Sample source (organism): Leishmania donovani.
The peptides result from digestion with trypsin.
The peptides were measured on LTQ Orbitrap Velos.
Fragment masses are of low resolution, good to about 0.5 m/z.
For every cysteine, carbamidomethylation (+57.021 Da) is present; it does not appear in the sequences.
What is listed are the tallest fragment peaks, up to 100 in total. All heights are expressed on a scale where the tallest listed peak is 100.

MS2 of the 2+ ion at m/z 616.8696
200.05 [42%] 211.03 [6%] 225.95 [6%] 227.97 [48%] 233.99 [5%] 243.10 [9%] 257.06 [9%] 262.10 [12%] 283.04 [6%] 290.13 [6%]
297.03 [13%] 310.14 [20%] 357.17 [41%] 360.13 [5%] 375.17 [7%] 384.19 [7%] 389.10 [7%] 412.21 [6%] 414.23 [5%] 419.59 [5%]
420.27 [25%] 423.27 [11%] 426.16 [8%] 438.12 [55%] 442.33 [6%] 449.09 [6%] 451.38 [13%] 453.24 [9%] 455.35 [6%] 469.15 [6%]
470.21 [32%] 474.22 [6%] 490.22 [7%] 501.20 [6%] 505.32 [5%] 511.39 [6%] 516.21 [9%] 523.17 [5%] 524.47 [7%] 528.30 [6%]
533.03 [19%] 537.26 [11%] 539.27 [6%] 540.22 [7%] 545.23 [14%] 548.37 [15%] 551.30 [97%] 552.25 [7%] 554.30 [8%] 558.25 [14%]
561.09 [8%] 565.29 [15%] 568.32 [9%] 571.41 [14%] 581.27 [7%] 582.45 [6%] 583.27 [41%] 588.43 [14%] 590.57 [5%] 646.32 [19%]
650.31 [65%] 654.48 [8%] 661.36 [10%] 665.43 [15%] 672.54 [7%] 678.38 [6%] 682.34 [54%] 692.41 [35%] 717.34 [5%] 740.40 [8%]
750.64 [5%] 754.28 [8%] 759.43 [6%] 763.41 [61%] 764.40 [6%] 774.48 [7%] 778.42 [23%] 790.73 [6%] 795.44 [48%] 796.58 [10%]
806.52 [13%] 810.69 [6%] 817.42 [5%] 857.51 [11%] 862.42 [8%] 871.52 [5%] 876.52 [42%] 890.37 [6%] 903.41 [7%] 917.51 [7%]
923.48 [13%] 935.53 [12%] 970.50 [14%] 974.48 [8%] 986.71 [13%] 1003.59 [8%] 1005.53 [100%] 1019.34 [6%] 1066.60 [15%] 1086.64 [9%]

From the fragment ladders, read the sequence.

The precursor sits at m/z 616.8696 with charge 2+, so the neutral mass is 1231.725 Da.

Beginning at water plus a proton (19.018), read the y ions from the C-terminus:
y2 310.14: +291.12 = possibly C(+57.02) + M, or K/Q + Y
y3 438.12: +127.98 = K/Q
y4 551.30: +113.18 = L/I
y5 650.31: +99.01 = V
y6 763.41: +113.10 = L/I
y7 876.52: +113.11 = L/I
y8 1005.53: +129.01 = E
Whole peptide (MH+) minus the last y ion: 227.20 = possibly A + R, or K/Q + V, or L/I + N

Reading from the N-terminal end, the b series starts at a proton (1.007):
b2 227.97: +226.96 = possibly A + R, or K/Q + V, or L/I + N
b3 357.17: +129.20 = E
b4 470.21: +113.04 = L/I
b5 583.27: +113.06 = L/I
b6 682.34: +99.07 = V
b7 795.44: +113.10 = L/I
b8 923.48: +128.04 = K/Q
b9 1086.64: +163.16 = Y
Mass difference, last b ion to MH+ minus H2O: 128.08 = K/Q

What the steps support is <226.96>ELLVL(K/Q)Y(K/Q); they leave the rest open. Leu and Ile weigh the same, so both are written L.

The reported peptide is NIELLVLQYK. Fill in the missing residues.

NI accounts for the 226.96 gap (calc. 227.127).
Calculated mass 1231.718 Da; observed 1231.725 Da.

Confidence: firm
Explained peaks: 200.05 a(2); 211.03 b(2)-NH3; 227.97 b(2); 310.14 y(2); 357.17 b(3); 438.12 y(3); 453.24 b(4)-NH3; 470.21 b(4); 551.30 y(4); 552.25 y(4) M+1; 565.29 b(5)-H2O; 583.27 b(5); 650.31 y(5); 682.34 b(6); 763.41 y(6); 764.40 y(6) M+1; 778.42 b(7)-NH3; 795.44 b(7); 796.58 b(7) M+1; 876.52 y(7); 923.48 b(8); 1005.53 y(8); 1086.64 b(9)